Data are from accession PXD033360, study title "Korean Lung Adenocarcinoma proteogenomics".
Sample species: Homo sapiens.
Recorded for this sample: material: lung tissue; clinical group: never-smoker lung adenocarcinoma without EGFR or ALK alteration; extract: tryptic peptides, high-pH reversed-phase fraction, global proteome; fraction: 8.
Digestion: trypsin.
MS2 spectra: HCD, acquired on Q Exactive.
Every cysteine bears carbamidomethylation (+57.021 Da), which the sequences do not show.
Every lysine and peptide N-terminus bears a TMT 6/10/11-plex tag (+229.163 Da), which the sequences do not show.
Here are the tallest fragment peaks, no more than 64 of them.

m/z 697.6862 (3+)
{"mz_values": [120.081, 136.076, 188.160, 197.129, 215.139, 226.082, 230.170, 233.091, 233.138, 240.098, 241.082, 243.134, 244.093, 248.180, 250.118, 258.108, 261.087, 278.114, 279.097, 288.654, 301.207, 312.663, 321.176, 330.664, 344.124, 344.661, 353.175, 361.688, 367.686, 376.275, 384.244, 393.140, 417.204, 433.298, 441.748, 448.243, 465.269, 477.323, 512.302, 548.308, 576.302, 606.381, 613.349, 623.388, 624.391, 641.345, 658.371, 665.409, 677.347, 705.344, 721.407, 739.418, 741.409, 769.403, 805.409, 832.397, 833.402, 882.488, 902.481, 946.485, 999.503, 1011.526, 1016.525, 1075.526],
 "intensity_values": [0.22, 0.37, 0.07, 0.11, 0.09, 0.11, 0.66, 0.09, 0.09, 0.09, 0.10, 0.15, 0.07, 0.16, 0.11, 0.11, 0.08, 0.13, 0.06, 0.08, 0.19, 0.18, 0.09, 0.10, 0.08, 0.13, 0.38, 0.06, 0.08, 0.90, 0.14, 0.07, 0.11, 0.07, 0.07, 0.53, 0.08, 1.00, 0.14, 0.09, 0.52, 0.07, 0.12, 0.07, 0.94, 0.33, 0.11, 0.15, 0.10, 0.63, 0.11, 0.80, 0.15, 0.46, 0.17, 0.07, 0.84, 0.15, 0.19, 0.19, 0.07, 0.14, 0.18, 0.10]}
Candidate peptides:
* AM[Oxidation]QEQLENYDFTK (high, 99%)
Elemental formula: C86[13C]8H145N19[15N]2O30S; Intensity explained: 80%; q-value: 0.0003; Source protein: EH domain-containing protein 4 (EHD4, Q9H223); Position in protein: 361-373; Order not shown by the fragments: none
Peak labels: 376.275 y1 | 477.323 y2 | 624.391 y3 | 739.418 y4 | 902.481 y5 | 1016.525 y6 | 301.207 b1 | 448.243 b2 | 576.302 b3 | 705.344 b4 | 833.402 b5 | 946.485 b6 | 1075.526 b7 | 606.381 y3-18 | 721.407 y4-18 | 999.503 y6-17 | 384.244 b2-64 | 512.302 b3-64 | 641.345 b4-64 | 769.403 b5-64 | 882.488 b6-64 | 1011.526 b7-64 | 548.308 a3 | 677.347 a4 | 805.409 a5 | 215.139 int(LE-28) | 226.082 int(EN-18) | 240.098 int(QE-18) | 243.134 int(LE) | 244.093 int(EN) | 250.118 int(NY-28) | 258.108 int(QE) | 278.114 int(NY) | 279.097 int(YD) | 393.140 int(NYD) | 120.081 imm F | 136.076 imm Y | 230.170 cleaved tag